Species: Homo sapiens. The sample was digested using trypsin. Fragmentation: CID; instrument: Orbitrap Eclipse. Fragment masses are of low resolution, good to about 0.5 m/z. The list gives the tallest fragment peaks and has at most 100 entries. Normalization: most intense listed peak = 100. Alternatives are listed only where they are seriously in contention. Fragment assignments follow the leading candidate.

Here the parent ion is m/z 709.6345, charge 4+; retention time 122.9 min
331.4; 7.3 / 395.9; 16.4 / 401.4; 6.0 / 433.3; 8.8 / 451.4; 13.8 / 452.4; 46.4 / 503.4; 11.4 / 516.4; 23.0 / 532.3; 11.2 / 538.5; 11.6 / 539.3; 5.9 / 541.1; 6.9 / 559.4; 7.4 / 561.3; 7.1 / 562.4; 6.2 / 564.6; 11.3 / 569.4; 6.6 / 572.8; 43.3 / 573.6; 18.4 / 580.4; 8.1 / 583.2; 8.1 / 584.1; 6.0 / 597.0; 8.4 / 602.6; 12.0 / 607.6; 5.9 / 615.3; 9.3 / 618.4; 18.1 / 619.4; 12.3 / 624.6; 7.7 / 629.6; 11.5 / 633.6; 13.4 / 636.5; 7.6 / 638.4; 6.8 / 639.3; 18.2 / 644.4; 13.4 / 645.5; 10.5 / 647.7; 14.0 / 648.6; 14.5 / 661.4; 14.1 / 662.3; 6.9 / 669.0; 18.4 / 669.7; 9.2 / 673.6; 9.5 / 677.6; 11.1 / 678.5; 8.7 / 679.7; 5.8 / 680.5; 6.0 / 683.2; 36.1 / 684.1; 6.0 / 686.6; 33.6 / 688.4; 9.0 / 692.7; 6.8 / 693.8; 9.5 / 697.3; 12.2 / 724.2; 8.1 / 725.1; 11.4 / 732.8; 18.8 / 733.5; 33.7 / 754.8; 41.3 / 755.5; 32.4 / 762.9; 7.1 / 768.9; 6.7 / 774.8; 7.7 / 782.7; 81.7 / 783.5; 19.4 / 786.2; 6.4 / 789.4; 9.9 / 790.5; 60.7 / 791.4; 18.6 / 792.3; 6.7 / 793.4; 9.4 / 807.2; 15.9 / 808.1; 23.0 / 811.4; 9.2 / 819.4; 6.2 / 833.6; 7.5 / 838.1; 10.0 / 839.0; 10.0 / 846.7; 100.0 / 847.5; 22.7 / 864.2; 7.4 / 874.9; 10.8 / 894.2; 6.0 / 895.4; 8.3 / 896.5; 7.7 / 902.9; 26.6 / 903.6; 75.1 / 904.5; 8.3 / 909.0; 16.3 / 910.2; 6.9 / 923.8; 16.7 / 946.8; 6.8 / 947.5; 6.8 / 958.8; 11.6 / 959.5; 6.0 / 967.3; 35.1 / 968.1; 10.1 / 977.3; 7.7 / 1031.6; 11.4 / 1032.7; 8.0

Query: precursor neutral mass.
From (m/z − 1.00728) × 4 we get 2834.509 Da.

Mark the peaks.
846.7  y14++
782.7  y13++
790.5  b4
967.3  y16++
686.6  b9++
902.9  y15++
732.8  y12++
791.4  b4 M+1
669.0  y11++
661.4  b3
1031.6  b6
532.3  b2
433.3  b1
1032.7  b6 M+1
662.3  b3 M+1
786.2  b11++

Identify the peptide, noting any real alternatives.
(+304.21)-QVEELQLQVQAQQQAWQALHR (prob. 99%)